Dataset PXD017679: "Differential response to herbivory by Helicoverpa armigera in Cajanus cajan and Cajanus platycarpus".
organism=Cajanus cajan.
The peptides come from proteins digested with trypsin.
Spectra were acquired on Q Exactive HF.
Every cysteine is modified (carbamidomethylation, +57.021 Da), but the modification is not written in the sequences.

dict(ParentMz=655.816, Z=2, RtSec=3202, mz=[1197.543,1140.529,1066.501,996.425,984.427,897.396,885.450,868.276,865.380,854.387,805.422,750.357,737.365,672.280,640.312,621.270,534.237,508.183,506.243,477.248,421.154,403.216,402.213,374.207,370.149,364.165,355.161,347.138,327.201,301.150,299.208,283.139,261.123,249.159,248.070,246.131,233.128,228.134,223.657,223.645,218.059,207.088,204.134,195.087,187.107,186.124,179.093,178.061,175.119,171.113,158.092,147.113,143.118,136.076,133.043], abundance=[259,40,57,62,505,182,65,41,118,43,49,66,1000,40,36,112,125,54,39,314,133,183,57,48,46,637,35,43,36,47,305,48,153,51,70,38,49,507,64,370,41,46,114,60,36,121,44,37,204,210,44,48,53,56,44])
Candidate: IGGVSCPYICGK - 0.99
Elemental formula: C56H91N15O17S2
Theoretical neutral mass: 1309.6159 Da
Explained intensity: 72%
Bonds covered: 11 of 11
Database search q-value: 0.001
Precursor neutral mass: 1309.617 Da
Specificity: one end was not made by the enzyme
Order not shown by the fragments: none
Annotation: 737.365 is y6, 364.165 is y3, 228.134 is b3, 984.427 is y8, 477.248 is y4, 299.208 is a4, 1197.543 is y11, 171.113 is b2, 897.396 is y7, 261.123 is internal PY, 421.154 is internal CPY, 534.237 is internal CPYI, 186.124 is y2-H2O, 204.134 is y2, 248.070 is internal SC, 136.076 is Y immonium, 508.183 is internal SCPY, 143.118 is a2, 233.128 is internal PY-CO, 147.113 is y1, 374.207 is internal PYI, 301.150 is internal GGVS, 133.043 is C(cam) immonium, 347.138 is y3-NH3, 218.059 is internal CG, 327.201 is b4, 187.107 is y2-NH3, 640.312 is y5